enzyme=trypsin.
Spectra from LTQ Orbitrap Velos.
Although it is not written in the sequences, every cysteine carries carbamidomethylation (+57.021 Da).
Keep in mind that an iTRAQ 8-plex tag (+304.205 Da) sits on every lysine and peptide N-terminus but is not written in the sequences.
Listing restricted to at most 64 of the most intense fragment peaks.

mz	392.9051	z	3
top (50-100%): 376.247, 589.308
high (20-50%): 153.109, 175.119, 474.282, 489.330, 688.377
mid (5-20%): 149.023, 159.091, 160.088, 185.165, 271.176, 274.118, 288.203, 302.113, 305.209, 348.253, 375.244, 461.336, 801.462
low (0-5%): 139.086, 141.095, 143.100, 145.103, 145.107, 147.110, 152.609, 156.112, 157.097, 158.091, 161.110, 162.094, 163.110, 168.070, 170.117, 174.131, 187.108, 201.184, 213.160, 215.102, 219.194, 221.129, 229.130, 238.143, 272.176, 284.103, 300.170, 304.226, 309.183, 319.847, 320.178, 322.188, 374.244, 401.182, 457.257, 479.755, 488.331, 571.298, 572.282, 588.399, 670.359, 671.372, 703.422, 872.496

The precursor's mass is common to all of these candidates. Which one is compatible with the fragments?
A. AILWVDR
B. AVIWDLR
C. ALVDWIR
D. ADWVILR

C - ALVDWIR.

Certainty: 99%
Assigned peaks:
- y1-NH3, 158.091
- W immonium, 159.091
- y1, 175.119
- int(LV-CO), 185.165
- int(VD-CO), 187.108
- int(LV), 213.160
- int(VD), 215.102
- y3-NH3 2+, 229.130
- y2-NH3, 271.176
- int(WI-CO), 272.176
- int(DW-CO), 274.118
- y2, 288.203
- int(WI), 300.170
- int(DW), 302.113
- a1, 348.253
- b1, 376.247
- int(VDW), 401.182
- y3-NH3, 457.257
- a2, 461.336
- y3, 474.282
- b2, 489.330
- y4-H2O, 571.298
- y4-NH3, 572.282
- b3, 588.399
- y4, 589.308
- y5-H2O, 670.359
- y5, 688.377
- b4, 703.422
- y6, 801.462